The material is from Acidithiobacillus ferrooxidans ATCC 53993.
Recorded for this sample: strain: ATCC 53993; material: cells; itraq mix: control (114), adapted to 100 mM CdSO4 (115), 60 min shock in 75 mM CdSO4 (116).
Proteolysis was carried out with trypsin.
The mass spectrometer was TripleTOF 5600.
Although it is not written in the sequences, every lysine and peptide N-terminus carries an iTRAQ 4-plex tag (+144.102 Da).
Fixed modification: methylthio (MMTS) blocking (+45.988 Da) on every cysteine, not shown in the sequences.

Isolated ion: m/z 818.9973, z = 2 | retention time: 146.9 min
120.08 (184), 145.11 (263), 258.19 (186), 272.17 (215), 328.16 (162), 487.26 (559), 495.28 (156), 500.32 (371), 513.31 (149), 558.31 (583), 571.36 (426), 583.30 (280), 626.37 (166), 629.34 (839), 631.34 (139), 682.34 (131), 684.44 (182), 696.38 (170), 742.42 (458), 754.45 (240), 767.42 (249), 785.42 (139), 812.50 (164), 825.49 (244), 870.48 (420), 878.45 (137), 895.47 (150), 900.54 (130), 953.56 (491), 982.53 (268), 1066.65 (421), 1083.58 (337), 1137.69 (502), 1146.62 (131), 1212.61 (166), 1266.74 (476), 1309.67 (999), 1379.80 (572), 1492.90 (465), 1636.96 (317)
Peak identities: 1379.80 y13, 1137.69 y11, 953.56 y9, 1266.74 b11, 571.36 b4, 1066.65 y10, 500.32 b3, 145.11 cleaved tag, 825.49 y8, 754.45 y7, 272.17 y2, 258.19 b1, 684.44 b5, 812.50 b6, 513.31 y5
Matches:
1) ILEALQAQIAAVPR: 0.99
Modified residues: only the fixed ones
Molecular formula: C71[13C]3H129N20[15N]O20
Mass error: +0.4 ppm
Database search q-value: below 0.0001
Source protein: DNA polymerase beta (DN052_11750, A0A2W1KF16)
Position in protein: 145-158
Taxon: Acidithiobacillus ferrooxidans
Precursor neutral mass: 1635.980 Da
Stretches of unproven order: L2-E3, Q8-I9, P13-R14